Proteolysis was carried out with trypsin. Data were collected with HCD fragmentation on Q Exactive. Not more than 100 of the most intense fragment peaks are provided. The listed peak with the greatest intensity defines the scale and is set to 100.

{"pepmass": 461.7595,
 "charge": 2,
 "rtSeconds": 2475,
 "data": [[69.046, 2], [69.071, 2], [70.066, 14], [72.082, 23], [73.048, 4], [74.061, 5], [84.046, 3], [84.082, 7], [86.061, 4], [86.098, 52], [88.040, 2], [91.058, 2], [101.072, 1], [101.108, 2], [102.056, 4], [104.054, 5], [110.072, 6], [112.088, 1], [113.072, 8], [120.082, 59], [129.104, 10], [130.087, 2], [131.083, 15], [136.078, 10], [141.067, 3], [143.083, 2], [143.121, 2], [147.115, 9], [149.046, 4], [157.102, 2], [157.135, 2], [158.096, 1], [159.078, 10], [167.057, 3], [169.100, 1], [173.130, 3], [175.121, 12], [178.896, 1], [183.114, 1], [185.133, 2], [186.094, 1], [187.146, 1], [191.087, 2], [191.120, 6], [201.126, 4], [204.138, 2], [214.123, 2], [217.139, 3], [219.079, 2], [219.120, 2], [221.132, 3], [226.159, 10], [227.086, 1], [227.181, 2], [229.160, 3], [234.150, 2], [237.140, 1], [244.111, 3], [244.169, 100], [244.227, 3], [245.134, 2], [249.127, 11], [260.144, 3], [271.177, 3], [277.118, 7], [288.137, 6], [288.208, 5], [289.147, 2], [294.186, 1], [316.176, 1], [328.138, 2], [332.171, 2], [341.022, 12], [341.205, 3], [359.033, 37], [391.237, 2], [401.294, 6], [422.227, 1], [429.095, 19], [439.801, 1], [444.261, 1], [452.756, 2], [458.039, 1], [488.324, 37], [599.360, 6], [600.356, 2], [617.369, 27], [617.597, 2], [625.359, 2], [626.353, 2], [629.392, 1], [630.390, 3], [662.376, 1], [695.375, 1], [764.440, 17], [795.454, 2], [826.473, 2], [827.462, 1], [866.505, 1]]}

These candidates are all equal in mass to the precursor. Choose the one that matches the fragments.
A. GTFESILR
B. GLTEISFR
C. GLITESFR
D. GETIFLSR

Option A, GTFESILR.

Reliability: very high, 99%
Ion assignments: {"y1": 175.121, "y2": 288.208, "y3": 401.294, "y4": 488.324, "y5": 617.369, "y6": 764.440, "b2": 159.078, "y1-17": 158.096, "y2-17": 271.177, "y5-18": 599.360, "b2-18": 141.067, "b3-18": 288.137, "a2": 131.083, "p-18^2": 452.756, "imm T": 74.061, "imm E-18": 84.046, "imm L/I": 86.098, "imm E": 102.056, "imm R-17": 112.088, "imm F": 120.082}